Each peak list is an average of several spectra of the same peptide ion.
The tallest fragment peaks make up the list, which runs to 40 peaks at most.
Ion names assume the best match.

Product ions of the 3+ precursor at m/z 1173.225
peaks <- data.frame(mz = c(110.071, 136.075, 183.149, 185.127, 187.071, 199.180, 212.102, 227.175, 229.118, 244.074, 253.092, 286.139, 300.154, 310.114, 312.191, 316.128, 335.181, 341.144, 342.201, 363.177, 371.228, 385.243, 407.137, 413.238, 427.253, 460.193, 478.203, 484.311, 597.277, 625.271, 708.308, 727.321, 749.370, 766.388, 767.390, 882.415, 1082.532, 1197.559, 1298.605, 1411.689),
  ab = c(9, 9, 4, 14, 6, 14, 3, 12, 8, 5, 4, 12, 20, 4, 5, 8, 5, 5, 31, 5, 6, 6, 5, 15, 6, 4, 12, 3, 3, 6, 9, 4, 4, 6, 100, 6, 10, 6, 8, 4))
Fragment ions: 227.175 = b2, 342.201 = b3, 413.238 = b4, 229.118 = y3-NH3++, 882.415 = y14-H2O++, 199.180 = a2, 385.243 = a4, 286.139 = int DAV, 300.154 = int LDA, 310.114 = int GHD, 312.191 = int TPL, 341.144 = int PNE, 363.177 = int PAGH, 478.203 = int PAGHD, 625.271 = int PAGHDF, 110.071 = imm. H, 136.075 = imm. Y
Likeliest peptide: ILDAVPAGHDFTPLM[Carbamidomethyl]TC[Carbamidomethyl]YLTDSLDPNELER[Carbamidomethyl] 0.20; alternatively ILDAVPAGH[Carbamidomethyl]DFTPLMTC[Carbamidomethyl]YLTDSLDPNELER[Carbamidomethyl] 0.15
The doubt is over which residue is modified.

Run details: The sample was sourced from Escherichia coli. These are HCD spectra.